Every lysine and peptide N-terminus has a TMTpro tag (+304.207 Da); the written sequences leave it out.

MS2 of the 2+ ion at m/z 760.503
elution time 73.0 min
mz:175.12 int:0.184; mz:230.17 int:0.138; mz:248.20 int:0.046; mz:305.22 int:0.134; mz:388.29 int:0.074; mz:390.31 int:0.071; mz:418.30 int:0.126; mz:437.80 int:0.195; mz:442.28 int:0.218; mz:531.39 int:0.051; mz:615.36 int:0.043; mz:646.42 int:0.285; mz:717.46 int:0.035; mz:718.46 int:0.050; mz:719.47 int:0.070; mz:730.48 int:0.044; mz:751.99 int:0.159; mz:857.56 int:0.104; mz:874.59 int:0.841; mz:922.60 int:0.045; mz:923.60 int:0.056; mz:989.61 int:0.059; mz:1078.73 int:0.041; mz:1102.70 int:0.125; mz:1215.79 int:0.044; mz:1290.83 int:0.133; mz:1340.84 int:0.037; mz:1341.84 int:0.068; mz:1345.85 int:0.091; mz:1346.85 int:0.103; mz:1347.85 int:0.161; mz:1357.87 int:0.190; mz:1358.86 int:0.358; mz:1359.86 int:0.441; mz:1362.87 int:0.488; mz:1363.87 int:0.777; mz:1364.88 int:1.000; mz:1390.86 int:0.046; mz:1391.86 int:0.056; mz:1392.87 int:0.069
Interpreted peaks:
* 175.12 = y1
* 442.28 = y4
* 874.59 = y5
* 437.80 = y5 2+
* 989.61 = y6
* 1102.70 = y7
* 418.30 = b1
* 531.39 = b2
* 646.42 = b3
* 1078.73 = b4
* 857.56 = y5-NH3
* 390.31 = a1
* 751.99 = parent-NH3 2+
* 305.22 = whole tag
Possible identities:
- LLDKPGLR (secure)
PTMs: only the fixed ones | Intensity explained: 36% | Bonds covered: 5 of 7 | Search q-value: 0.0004 | Order not fixed by the main ion series: P5-L7

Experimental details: This sample is of Mus musculus origin. Sample details: run type: fraction series; material: neocortex; fraction: basic pH fraction 30. Enzyme used for proteolysis: trypsin. The measurements used Orbitrap Exploris 480 as the mass spectrometer and HCD for fragmentation.